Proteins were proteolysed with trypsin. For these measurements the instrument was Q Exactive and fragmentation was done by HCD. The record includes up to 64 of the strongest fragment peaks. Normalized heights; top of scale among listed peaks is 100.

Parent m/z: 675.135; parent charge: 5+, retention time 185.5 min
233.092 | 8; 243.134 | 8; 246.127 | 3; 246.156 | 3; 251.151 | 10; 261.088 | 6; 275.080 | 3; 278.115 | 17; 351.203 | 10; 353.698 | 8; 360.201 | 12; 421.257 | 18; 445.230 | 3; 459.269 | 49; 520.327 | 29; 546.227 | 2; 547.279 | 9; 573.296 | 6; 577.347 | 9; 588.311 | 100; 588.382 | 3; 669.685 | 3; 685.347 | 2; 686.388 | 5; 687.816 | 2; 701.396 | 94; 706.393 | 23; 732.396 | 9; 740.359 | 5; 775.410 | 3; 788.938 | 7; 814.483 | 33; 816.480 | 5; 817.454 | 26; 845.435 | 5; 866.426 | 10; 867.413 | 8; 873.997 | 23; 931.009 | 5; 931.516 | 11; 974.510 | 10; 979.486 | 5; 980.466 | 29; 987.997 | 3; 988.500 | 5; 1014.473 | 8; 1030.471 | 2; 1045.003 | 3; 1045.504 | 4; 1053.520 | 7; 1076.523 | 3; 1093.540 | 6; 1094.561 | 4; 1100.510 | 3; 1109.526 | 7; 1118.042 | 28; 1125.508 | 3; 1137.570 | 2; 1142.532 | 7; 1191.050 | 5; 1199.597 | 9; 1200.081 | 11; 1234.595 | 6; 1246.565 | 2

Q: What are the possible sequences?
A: HLGIVGEC[+57.0215]NIQFALHPTSMEYC[+57.0215]IIEVNAR
Probability: 0.99
Other contenders: none

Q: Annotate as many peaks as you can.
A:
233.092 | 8 unknown; 243.134 | 8 internal-IE; 246.127 | 3 unknown; 246.156 | 3 y2; 251.151 | 10 b2; 261.088 | 6 unknown; 275.080 | 3 internal-C[+57.0215]N; 278.115 | 17 unknown; 351.203 | 10 y6++; 353.698 | 8 b7++; 360.201 | 12 y3; 421.257 | 18 b4; 445.230 | 3 unknown; 459.269 | 49 y4; 520.327 | 29 b5; 546.227 | 2 internal-PTSME; 547.279 | 9 b10++; 573.296 | 6 unknown; 577.347 | 9 b6; 588.311 | 100 y5; 588.382 | 3 unknown; 669.685 | 3 unknown; 685.347 | 2 unknown; 686.388 | 5 unknown; 687.816 | 2 unknown; 701.396 | 94 y6; 706.393 | 23 b7; 732.396 | 9 unknown; 740.359 | 5 unknown; 775.410 | 3 unknown; 788.938 | 7 unknown; 814.483 | 33 y7; 816.480 | 5 unknown; 817.454 | 26 unknown; 845.435 | 5 b15++; 866.426 | 10 b8; 867.413 | 8 unknown; 873.997 | 23 unknown; 931.009 | 5 unknown; 931.516 | 11 unknown; 974.510 | 10 y8; 979.486 | 5 b18-NH3++; 980.466 | 29 b9; 987.997 | 3 b18++; 988.500 | 5 b18++ 13C; 1014.473 | 8 unknown; 1030.471 | 2 unknown; 1045.003 | 3 b19-NH3++; 1045.504 | 4 b19-NH3++ 13C; 1053.520 | 7 b19++; 1076.523 | 3 b10-NH3; 1093.540 | 6 b10; 1094.561 | 4 unknown; 1100.510 | 3 unknown; 1109.526 | 7 b20-NH3++; 1118.042 | 28 b20++; 1125.508 | 3 unknown; 1137.570 | 2 y9; 1142.532 | 7 unknown; 1191.050 | 5 b21-NH3++; 1199.597 | 9 unknown; 1200.081 | 11 unknown; 1234.595 | 6 unknown; 1246.565 | 2 unknown

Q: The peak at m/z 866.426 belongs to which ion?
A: Peak at m/z 866.426, assigned b8: the first 8 residues (HLGIVGEC), charge 1+.

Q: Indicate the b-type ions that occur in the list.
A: b2, b4, b5, b6, b7, b8, b9, b10, b15, b18, b19 and b20.

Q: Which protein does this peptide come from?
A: Carbamoyl-phosphate synthase [ammonia], mitochondrial (Cps1, Q8C196), residues 690 to 718.

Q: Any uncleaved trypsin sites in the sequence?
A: No missed sites.